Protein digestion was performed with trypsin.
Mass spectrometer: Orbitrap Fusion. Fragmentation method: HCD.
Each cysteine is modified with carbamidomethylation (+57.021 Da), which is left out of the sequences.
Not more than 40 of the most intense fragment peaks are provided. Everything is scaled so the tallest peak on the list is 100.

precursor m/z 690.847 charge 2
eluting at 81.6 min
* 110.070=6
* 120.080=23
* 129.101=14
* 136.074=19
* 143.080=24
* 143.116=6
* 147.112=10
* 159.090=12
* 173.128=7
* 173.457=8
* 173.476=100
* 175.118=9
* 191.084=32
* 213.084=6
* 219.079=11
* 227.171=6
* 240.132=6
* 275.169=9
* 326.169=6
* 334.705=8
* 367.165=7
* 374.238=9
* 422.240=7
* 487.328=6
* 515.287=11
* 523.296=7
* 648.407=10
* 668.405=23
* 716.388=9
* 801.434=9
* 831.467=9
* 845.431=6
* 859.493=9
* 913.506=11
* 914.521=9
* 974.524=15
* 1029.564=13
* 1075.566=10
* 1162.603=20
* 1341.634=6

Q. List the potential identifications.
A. SMSTDGLMALVGAK
Probability correct: 0.99
Next best: none in contention

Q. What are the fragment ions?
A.
m/z 191.084: a2
m/z 1162.603: y12
m/z 974.524: y10
m/z 129.101: y1-H2O
m/z 219.079: b2
m/z 147.112: y1
m/z 1075.566: y11
m/z 275.169: y3
m/z 374.238: y4
m/z 859.493: y9
m/z 487.328: y5